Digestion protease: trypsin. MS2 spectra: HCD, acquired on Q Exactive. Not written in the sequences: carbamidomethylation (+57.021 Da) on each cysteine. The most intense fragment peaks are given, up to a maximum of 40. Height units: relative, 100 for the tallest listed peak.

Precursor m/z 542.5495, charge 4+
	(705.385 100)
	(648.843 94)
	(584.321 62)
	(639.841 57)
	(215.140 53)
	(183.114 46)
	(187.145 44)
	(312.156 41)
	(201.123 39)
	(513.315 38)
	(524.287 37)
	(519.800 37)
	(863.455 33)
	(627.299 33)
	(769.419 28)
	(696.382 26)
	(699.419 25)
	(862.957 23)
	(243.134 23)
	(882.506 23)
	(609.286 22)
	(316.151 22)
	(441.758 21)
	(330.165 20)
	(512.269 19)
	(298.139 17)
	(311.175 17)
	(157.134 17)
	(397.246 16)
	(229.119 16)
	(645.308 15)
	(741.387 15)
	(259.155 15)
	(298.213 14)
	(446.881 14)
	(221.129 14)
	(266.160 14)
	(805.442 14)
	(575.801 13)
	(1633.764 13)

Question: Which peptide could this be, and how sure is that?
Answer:
* EVTLDSLLEEGVLDKEIHK, 0.90

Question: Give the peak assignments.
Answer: [(187.145, "internal-TL-CO"), (201.123, "a2"), (215.140, "internal-TL"), (229.119, "b2"), (243.134, "internal-LE"), (266.160, "y2-H2O"), (298.139, "internal-LDS-H2O"), (312.156, "b3-H2O"), (316.151, "internal-LDS"), (330.165, "b3"), (441.758, "y7^2+"), (519.800, "y9^2+"), (584.321, "y10^2+"), (627.299, "b6-H2O"), (639.841, "y11-H2O^2+"), (645.308, "b6"), (648.843, "y11^2+"), (696.382, "y12-H2O^2+"), (705.385, "y12^2+"), (769.419, "y6"), (805.442, "y14^2+"), (862.957, "y15^2+"), (863.455, "y15^2+ isotope"), (882.506, "y7")]

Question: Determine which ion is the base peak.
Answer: Assignment for m/z 705.385: y12^2+, i.e. the last 12 residues (LEEGVLDKEIHK), charge 2+.

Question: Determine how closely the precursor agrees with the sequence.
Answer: m/z (calc) = 542.5428; error = +12.4 ppm.